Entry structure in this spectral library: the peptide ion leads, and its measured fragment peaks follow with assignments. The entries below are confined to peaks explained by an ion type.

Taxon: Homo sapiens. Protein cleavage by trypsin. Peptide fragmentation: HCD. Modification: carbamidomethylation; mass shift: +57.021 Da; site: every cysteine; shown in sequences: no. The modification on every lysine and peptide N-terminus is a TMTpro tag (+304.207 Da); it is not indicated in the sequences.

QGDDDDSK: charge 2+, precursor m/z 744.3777
305.216 52 whole tag
433.275 55 b1
451.322 53 y1
472.289 22 b2-H2O
538.352 100 y2
605.320 33 b3
653.379 38 y3
720.349 52 b4
835.376 39 b5
883.439 28 y5
950.405 60 b6
1037.430 27 b7
1055.475 26 y7
1056.482 28 y7 isotope
Estimated confidence: 99%

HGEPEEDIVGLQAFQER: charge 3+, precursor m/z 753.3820
110.071 10 Imm-H
120.081 8 Imm-F
158.092 5 y1-NH3
175.119 24 y1
199.107 10 int(EP-CO)
221.641 6 b1 2+
227.102 24 int(EP)
250.152 5 b2 2+
305.215 7 whole tag
314.673 15 b3 2+
356.144 14 int(EPE)
363.199 15 b4 2+
370.207 5 int(GLQA)
414.278 6 a1
427.720 16 b5 2+
432.219 5 y3
442.274 25 b1
471.171 53 int(PEED)
492.241 9 b6 2+
499.296 13 b2
540.749 10 b7-H2O 2+
541.250 11 b7-H2O 2+ isotope
549.754 82 b7 2+
550.256 86 b7 2+ isotope
579.286 11 y4
600.342 17 a3
606.295 6 b8 2+
628.338 100 b3
650.322 20 y5
761.357 8 y6-NH3
778.381 20 y6
891.465 8 y7
892.468 9 y7 isotope
931.459 5 y8-NH3
948.486 62 y8
949.489 63 y8 isotope
1047.553 30 y9
1098.500 19 b7
Estimated confidence: 99%